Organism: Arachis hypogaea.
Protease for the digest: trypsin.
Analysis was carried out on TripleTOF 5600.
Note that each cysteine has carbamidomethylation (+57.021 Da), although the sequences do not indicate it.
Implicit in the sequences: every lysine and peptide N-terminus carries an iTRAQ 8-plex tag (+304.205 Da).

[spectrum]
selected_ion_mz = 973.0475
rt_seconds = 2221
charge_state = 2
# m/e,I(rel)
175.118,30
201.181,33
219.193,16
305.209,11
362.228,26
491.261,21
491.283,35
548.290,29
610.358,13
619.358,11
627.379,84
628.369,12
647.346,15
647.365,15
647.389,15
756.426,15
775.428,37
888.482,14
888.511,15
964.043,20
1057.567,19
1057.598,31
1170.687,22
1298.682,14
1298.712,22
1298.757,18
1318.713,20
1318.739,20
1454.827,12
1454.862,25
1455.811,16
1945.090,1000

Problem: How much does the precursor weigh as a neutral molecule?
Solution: First m/z − 1.00728, then × 2: 1944.080 Da.

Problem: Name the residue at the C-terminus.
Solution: It is arginine (R).

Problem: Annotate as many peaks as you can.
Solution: {"y1": 175.12, "y5": 627.38, "y6": 756.43, "y9": 1057.60, "y10": 1170.69, "y11": 1298.71, "y13": 1454.83, "b1": 362.23, "b2": 491.28, "b3": 548.29, "b4": 647.37, "b5": 775.43, "b6": 888.51, "b10": 1318.71, "y5-NH3": 610.36, "p-H2O²⁺": 964.04, "p": 1945.09}

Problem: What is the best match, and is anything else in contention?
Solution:
  GEGVQLSTLEPLLER | 0.99

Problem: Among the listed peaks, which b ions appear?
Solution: b1, b2, b3, b4, b5, b6 and b10.

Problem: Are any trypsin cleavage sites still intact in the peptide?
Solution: No.